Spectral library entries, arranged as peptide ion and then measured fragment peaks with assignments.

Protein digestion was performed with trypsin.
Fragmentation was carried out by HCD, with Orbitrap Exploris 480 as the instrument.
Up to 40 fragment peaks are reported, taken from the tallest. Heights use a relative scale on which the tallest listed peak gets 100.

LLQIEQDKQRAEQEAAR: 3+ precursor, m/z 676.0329
101.071 20 Imm-Q
110.072 7
175.120 14 y1
199.182 46 a2
214.157 5 LQ-CO internal
227.176 20 b2
242.151 8 LQ internal
303.216 9
310.154 9
355.235 20 b3
529.773 5 y9²⁺
554.826 5
588.962 5
589.297 13
589.802 21
593.821 28 y10²⁺
594.640 24
594.968 67
600.641 27 y15³⁺
626.659 6
638.337 27 y16³⁺
651.333 11 y11²⁺
666.864 7
667.371 11
670.360 6 precursor-NH3³⁺
706.860 5
715.367 24 y12²⁺
742.400 5
771.378 10 y13-NH3²⁺
779.887 73 y13²⁺
827.916 9 y14-NH3²⁺
836.429 88 y14²⁺
883.443 5
891.462 14
891.950 42 y15-NH3²⁺
900.461 100 y15²⁺
940.462 5
941.458 9
957.002 14 y16²⁺
1040.534 7 y9-H2O
Probability correct: 99%

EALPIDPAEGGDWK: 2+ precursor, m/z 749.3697
110.072 6
120.082 3
129.103 12 y1-H2O
136.077 4
147.114 5 y1
173.093 12 a2
183.078 13 b2-H2O
183.150 35 LP-CO internal
185.166 6
201.088 57 b2
201.126 3
211.145 17 LP internal
239.116 3
296.164 3 b3-H2O
314.173 7 b3
326.173 45 PID internal
333.193 15 y2
344.148 3
527.211 11 PAEGGD internal
562.266 13 y5
592.786 55 y11²⁺
623.309 4 PIDPAE internal
631.013 6
631.343 3
642.237 4
649.324 7 y12²⁺
691.310 6 y6
740.367 4 precursor-H2O²⁺
762.347 4 y7
841.384 3 y8-H2O
852.377 17
859.400 100 y8
863.439 4
902.016 3
974.427 53 y9
1038.464 4
1087.512 16 y10
1169.711 4
1184.568 67 y11
1259.635 4
Probability correct: 99%

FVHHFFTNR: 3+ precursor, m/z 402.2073
110.072 31 Imm-H
120.081 100 Imm-F
129.103 5
147.114 3
157.134 19
166.062 5
175.120 8 y1
185.129 9
186.124 13
202.110 4
209.142 4 VH-CO internal
219.151 19 a2
220.110 3
237.135 8 VH internal
246.158 4
247.135 3
258.099 7
272.173 4
275.126 12 HH internal
375.200 5
384.205 5 b3
384.714 5
390.211 14 y3
392.711 4
393.213 4
411.208 22 y6²⁺
462.220 3
476.275 5
479.739 22 y7²⁺
493.265 4
504.247 8
505.246 14
521.267 4 b4
529.273 4 y8²⁺
537.281 21 y4
589.361 14
617.333 13
618.332 37
684.350 36 y5
821.410 26 y6
Probability correct: 99%